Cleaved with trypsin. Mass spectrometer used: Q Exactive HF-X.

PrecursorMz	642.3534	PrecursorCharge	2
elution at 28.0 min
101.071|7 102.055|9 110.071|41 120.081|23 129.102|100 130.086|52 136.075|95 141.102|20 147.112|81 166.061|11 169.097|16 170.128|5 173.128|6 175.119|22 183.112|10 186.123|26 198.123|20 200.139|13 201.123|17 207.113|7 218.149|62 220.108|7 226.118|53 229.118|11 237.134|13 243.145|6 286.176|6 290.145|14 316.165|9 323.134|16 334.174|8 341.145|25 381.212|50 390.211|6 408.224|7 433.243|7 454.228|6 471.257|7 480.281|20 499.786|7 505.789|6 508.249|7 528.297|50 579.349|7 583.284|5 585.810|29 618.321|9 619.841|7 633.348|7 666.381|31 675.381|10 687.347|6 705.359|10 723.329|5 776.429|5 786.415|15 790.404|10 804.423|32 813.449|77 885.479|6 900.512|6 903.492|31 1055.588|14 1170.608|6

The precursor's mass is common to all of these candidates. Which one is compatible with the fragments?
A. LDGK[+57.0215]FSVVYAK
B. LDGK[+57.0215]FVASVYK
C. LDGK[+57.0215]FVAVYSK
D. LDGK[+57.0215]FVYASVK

LDGK[+57.0215]FSVVYAK, labeled A. Matched b and y ions: 18 for A, 11 for B, 11 for C and 11 for D.

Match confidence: fairly high, 90%
Peak assignments: 147.112 is y1; 218.149 is y2; 381.212 is y3; 480.281 is y4; 579.349 is y5; 666.381 is y6; 813.449 is y7; 499.786 is y8 2+; 1055.588 is y9; 528.297 is y9 2+; 1170.608 is y10; 585.810 is y10 2+; 229.118 is b2; 471.257 is b4; 618.321 is b5; 705.359 is b6; 804.423 is b7; 903.492 is b8; 129.102 is y1-H2O; 130.086 is y1-NH3; 200.139 is y2-H2O; 454.228 is b4-NH3; 687.347 is b6-H2O; 786.415 is b7-H2O; 885.479 is b8-H2O; 201.123 is a2; 776.429 is a7; 633.348 is p-H2O 2+; 243.145 is internal-GK[+57.0215]; 286.176 is internal-SVV; 316.165 is internal-FSV-H2O; 334.174 is internal-FSV; 390.211 is internal-GK[+57.0215]F; 433.243 is internal-FSVV; 120.081 is imm. F; 136.075 is imm. Y